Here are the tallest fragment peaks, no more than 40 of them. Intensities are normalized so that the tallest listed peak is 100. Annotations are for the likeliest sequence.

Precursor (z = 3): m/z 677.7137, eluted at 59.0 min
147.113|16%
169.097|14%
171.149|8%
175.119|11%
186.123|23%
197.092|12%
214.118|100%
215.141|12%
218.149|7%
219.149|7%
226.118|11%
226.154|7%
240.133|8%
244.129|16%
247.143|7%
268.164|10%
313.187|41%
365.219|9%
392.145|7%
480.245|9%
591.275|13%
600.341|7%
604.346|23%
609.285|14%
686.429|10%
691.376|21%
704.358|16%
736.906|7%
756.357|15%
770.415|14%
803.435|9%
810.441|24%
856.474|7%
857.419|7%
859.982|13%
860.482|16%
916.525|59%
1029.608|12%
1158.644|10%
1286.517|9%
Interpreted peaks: 147.11: y1+ +K, 604.35: y5+, 691.38: y6+ +S, 916.53: y8+ +PK, 1029.61: y9+ +I, 1158.64: y10+ +E, 736.91: y13++ +ADK, 810.44: y14++ +F, 859.98: y15++ +V, 214.12: b2+ +VN, 313.19: b3+ +V, 197.09: b2-NH3+, 186.12: a2+, 219.15: internal VF-CO, 226.15: internal PK, 244.13: internal DK, 247.14: internal VF, 860.48: y15++ isotope
Matches:
* VNVVFADKEIPKSPFNVK - secure
Elemental formula: C95H151N23O26; Error: -0.4 ppm; Bonds covered: 10 of 17; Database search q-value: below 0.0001; Stretches of unproven order: V1-N2, A6-K8, P11-K12, P14-V17

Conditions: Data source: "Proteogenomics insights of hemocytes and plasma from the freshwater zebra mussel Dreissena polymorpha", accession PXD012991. Sample origin: Dreissena polymorpha. Proteins were subjected to digestion with trypsin. The spectra were recorded on Q Exactive.